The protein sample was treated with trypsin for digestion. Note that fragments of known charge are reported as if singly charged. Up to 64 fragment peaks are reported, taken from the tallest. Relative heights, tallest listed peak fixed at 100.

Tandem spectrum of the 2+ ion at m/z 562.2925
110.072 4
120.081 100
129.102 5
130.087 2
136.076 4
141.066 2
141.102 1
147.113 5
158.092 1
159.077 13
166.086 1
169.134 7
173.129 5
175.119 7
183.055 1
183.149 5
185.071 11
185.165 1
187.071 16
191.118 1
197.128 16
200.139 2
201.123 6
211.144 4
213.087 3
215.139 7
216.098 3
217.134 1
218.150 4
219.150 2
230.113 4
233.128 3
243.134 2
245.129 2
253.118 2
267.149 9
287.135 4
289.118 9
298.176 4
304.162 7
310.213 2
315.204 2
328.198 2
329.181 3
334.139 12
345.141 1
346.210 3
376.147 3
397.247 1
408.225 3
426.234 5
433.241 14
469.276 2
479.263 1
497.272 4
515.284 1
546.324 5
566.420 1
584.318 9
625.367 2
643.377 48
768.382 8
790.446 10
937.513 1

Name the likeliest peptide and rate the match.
{"DAFFPLSQAK": "very high"}

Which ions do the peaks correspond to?
immonium F 120.08, y1-H2O 129.10, y1-NH3 130.09, y1 147.11, a2 159.08, PL-CO internal 183.15, b2 187.07, y2-H2O 200.14, y2-NH3 201.12, PL internal 211.14, SQ internal 216.10, FP-CO internal 217.13, y2 218.15, FP internal 245.13, SQA internal 287.14, PLS internal 298.18, y3-H2O 328.20, y3-NH3 329.18, b3 334.14, y3 346.21, PLSQ internal 426.23, y4 433.24, PLSQA internal 497.27, y5 546.32, y6-H2O 625.37, y6 643.38, y7 790.45, y8 937.51

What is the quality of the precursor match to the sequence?
Computed m/z 562.2928, giving -0.5 ppm error.

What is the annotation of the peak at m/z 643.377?
The ion y6 gives the peak at m/z 643.377; it corresponds to the last 6 residues (PLSQAK), charge 1+.

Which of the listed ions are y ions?
y1, y2, y3, y4, y5, y6, y7 and y8.